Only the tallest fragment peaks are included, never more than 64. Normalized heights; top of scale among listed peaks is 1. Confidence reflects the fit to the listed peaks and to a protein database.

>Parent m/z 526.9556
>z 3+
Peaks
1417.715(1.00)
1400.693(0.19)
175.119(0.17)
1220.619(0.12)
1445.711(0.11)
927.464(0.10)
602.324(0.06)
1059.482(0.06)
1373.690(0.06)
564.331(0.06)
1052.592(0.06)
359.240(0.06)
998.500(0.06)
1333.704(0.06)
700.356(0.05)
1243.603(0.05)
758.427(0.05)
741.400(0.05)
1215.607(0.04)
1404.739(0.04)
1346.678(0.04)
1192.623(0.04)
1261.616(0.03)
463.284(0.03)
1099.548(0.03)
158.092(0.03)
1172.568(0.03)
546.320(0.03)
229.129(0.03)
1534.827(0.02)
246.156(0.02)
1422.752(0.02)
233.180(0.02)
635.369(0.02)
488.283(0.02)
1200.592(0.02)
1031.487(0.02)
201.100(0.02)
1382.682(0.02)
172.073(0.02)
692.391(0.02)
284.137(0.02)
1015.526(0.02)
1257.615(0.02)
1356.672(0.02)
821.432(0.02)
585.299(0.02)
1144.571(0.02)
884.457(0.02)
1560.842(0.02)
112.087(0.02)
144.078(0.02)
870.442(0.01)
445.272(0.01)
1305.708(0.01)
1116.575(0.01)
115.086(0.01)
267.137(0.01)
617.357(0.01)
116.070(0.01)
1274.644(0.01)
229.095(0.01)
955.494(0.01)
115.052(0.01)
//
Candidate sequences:
- (tmtpro)-GTTAGERNEIAR	confident
Modifications: a TMTpro tag on the N-terminus; Chemical formula: C58[13C]7H112N20[15N]2O23; Mass error: +0.2 ppm; Bond coverage: 10 of 11; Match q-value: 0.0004; From protein: Cell adhesion molecule CEACAM10 (Ceacam10, Q61400); Location: 190-201; Species: Mus musculus; Measured neutral mass: 1577.845 Da
Fragment assignments:
112.087,immonium R-NH3
158.092,y1-NH3
175.119,y1
229.129,y2-NH3
246.156,y2
359.240,y3
445.272,b2-H2O
463.284,b2
488.283,y4
546.320,b3-H2O
564.331,b3
585.299,y5-NH3
602.324,y5
617.357,b4-H2O
635.369,b4
692.391,b5
741.400,y6-NH3
758.427,y6
821.432,b6
870.442,y7-NH3
927.464,y8-NH3
998.500,y9-NH3
1015.526,y9
1099.548,y10-NH3
1116.575,y10
1192.623,a9
1200.592,y11-NH3
1220.619,b9
1305.708,a10
1333.704,b10
1404.739,b11

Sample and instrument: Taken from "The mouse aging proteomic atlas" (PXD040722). Organism(s): Mus musculus. Recorded for this sample: strain: C57BL/6J; genotype: wild type; mixed in run: ages 6, 15, 24 and 30 months. The proteins were cleaved with trypsin. Acquired on Orbitrap Fusion Lumos.